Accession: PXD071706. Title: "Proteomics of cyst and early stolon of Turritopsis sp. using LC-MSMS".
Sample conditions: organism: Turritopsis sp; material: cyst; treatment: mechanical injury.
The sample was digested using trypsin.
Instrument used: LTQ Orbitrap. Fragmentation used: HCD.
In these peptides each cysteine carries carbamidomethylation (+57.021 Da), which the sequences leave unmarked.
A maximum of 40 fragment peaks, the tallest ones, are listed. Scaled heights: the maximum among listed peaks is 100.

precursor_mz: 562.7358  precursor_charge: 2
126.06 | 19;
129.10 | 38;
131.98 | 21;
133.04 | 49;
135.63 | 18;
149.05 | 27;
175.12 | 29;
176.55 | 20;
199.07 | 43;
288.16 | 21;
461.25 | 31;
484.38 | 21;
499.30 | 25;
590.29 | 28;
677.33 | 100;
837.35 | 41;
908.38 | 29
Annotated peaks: y1 (175.12); y4 (461.25); y5 (590.29); y6 (677.33); y7 (837.35); y8 (908.38); b2-H2O (199.07); immonium C(cam) (133.04)
Putative IDs:
#1 ESACSEQSAR | 0.99
Molecular formula: C41H69N15O20S
Monoisotopic mass: 1123.4564 Da
Matched intensity: 62%
Cleavages seen: 6 of 9
Observed mass: 1123.457 Da